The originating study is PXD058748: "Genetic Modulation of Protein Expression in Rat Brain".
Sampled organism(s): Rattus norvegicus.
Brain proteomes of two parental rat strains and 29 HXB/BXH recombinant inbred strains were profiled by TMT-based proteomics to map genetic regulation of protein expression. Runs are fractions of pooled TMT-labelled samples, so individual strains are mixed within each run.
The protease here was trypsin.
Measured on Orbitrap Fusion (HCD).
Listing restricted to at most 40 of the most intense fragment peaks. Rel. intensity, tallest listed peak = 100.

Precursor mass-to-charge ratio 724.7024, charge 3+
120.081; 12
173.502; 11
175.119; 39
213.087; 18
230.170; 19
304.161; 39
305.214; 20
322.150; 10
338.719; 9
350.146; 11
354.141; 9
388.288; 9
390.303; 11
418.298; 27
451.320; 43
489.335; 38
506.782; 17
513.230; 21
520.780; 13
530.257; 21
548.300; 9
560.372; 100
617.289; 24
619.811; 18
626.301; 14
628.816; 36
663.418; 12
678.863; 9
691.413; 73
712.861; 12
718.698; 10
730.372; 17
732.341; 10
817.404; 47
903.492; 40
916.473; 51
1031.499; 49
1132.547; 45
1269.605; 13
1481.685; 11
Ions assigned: 175.12 is y1 +R, 304.16 is y2 +E, 530.26 is y4 +PE, 617.29 is y5 +S, 730.37 is y6 +L, 817.40 is y7 +S, 916.47 is y8 +V, 1031.50 is y9 +D, 1132.55 is y10 +T, 1269.61 is y11 +H, 1481.69 is y13 +PD, 418.30 is b1 +[TMTpro]-L, 489.34 is b2 +A, 560.37 is b3 +A, 691.41 is b4 +M, 903.49 is b6 +PD, 520.78 is b7(2+) +H, 628.82 is b9(2+) +TD, 513.23 is y4-NH3, 626.30 is y11-H2O(2+), 732.34 is y13-H2O(2+), 619.81 is b9-H2O(2+), 712.86 is b11-H2O(2+), 390.30 is a1, 663.42 is a4, 718.70 is precursor-H2O(3+), 213.09 is internal-PD, 350.15 is internal-PDH, 354.14 is internal-DHT, 305.21 is whole tag
Proposed peptide: [TMTpro]-LAAMPDHTDVSLSPEER
Chance of being right: 99%
Alternatives: none close
Share of listed intensity explained: 85%
Cleavages seen: 14 of 16
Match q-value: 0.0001
Source protein: AMSH-like protease (Stambpl1, M0RA63)
Protein's organism: Rattus norvegicus